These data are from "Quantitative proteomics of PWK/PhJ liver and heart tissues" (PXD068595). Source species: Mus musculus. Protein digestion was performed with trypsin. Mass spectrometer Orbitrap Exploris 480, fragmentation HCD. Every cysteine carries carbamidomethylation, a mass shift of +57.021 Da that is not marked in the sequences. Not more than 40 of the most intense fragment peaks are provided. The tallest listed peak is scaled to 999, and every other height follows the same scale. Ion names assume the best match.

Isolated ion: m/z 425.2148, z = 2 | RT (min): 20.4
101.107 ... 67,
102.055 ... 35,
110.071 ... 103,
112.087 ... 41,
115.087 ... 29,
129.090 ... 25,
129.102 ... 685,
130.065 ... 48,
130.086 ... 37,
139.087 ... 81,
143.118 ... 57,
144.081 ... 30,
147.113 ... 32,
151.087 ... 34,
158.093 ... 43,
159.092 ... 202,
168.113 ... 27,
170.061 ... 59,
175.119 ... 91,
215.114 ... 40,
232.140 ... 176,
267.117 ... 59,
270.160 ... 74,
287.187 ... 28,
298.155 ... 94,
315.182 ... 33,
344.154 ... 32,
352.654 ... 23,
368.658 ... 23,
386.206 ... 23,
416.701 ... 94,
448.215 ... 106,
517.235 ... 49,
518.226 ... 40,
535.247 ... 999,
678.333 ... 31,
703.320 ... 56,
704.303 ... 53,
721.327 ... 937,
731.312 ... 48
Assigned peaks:
- a1, 101.11
- imm E, 102.06
- imm R-NH3, 112.09
- y1-NH3, 158.09
- imm W, 159.09
- y1, 175.12
- y2-NH3, 215.11
- y2, 232.14
- a2, 287.19
- b2-NH3, 298.16
- b2, 315.18
- y3-NH3, 344.15
- y6-NH3^2, 352.65
- precursor-NH3^2, 416.70
- y4, 448.22
- y5-H2O, 517.24
- y5-NH3, 518.23
- y5, 535.25
- y6-H2O, 703.32
- y6-NH3, 704.30
- y6, 721.33
Possible peptides:
1. KWSSEGR	99%
Molecular formula: C36H56N12O12; Monoisotopic mass: 848.4141 Da; Bond coverage: 5 of 6; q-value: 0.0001; Source protein: Inactive ADP-ribosyltransferase ARH2 (Adprhl1, Q8BGK2); Protein positions: 261-267; Measured neutral mass: 848.415 Da; Residues whose order the peaks leave open: S4-E5